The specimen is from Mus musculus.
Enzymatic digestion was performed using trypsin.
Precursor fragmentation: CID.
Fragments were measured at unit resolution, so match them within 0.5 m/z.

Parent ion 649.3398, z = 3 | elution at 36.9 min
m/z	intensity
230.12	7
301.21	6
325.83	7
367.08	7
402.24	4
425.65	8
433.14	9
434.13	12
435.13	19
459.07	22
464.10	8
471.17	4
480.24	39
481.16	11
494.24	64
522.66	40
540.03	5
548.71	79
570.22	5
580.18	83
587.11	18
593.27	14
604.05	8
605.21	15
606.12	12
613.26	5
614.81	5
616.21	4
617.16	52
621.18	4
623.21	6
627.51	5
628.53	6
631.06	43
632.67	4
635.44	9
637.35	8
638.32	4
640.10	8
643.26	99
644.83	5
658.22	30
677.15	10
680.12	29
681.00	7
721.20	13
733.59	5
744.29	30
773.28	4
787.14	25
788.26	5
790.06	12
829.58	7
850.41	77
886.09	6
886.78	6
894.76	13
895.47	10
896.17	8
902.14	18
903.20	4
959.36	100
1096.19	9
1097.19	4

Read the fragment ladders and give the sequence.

Given a precursor m/z of 649.3398 and a charge of 3+, the neutral mass equals 1944.998 Da.

Start at 19.018 (water plus a proton) and follow the y series from the C-terminus:
y? 402.24: +383.22 = a gap of unknown composition
y? 459.07: +56.83 = G
y? 587.11: +128.04 = Q
y? 658.22: +71.11 = A
y? 787.14: +128.92 = E
y? 902.14: +115.00 = D
y? 959.36: +57.22 = G
y? 1096.19: +136.83 = H
Intact peptide (MH+) less the final y ion: 849.81 = a gap of unknown composition

b series | from N-terminus | start H+ (1.007):
b1 367.08: +366.07 = H with the terminal +229.16
b3 593.27: +226.19 = tentatively E + P, or L/I + L/I, order unknown
b? 721.20: +127.93 = tentatively Q, or A + G, order unknown
b? 850.41: +129.21 = E

What the steps support is (tmt)-H<226.19><127.93>EHGDEAQG<383.22>; they leave the rest open.

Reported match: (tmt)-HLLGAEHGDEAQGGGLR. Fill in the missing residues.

LL weighs 226.168, for the gap of 226.19.
GA weighs 128.059, for the gap of 127.93.
GGLR weighs 383.228, for the gap of 383.22.
Its calculated mass is 1944.997 Da, and the precursor gives 1944.998.

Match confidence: 99%
Fragment matches:
y4	402.24
y5 +G	459.07
y5++	230.12
y6 +Q	587.11
y7 +A	658.22
y8 +E	787.14
y9 +D	902.14
y10 +G	959.36
y11 +H	1096.19
y11++	548.71
y12++ +E	613.26
y14++ +GA	677.15
y16++ +LL	790.06
b1 +(tmt)-H	367.08
b3 +LL	593.27
b5 +GA	721.20
b6 +E	850.41
b6++	425.65
b7++ +H	494.24
b8++ +G	522.66
b9++ +D	580.18
b10++ +E	644.83
b11++ +A	680.12
b12++ +Q	744.29
y6-NH3	570.22
y10++ or b2	480.24
parent-H2O+++	643.26
y8 M+1	788.26
y9 M+1	903.20
y11 M+1	1097.19